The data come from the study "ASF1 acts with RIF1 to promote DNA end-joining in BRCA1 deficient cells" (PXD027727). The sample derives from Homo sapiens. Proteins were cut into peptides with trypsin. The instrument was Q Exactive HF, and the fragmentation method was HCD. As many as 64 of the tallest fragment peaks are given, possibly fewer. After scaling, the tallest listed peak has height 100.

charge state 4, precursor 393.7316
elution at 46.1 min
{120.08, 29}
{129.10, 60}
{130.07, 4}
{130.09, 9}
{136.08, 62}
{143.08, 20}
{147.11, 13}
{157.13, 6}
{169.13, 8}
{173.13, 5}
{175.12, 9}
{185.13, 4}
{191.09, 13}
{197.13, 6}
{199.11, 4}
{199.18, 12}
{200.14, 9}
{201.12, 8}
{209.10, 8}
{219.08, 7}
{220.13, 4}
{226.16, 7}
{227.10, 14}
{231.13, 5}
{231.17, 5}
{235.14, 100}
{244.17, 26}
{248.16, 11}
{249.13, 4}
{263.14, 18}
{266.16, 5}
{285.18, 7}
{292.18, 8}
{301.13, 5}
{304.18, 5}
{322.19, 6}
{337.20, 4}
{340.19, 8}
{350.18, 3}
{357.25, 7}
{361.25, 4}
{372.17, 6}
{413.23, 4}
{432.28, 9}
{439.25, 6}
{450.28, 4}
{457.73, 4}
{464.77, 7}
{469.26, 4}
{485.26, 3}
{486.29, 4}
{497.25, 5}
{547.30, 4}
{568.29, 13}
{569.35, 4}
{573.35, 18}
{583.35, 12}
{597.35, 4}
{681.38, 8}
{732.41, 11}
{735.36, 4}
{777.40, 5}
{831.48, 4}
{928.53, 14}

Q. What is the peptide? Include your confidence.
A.
1. LLSMAKPVYHAITK, probability 99%

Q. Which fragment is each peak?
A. 129.10 = y1-H2O, 130.09 = y1-NH3, 136.08 = Imm-Y, 147.11 = y1, 199.18 = a2, 248.16 = y2, 322.19 = internal HAI, 361.25 = y3, 372.17 = internal YHA, 432.28 = y4, 464.77 = y8^2+, 497.25 = internal PVYH, 568.29 = internal PVYHA, 681.38 = internal PVYHAI, 732.41 = y6, 831.48 = y7, 928.53 = y8

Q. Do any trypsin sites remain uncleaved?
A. No site was missed.

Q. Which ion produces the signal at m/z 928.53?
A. The signal at m/z 928.53 is annotated y8: the last 8 residues (PVYHAITK), charge 1+.

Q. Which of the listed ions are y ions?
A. y1, y2, y3, y4, y6, y7 and y8.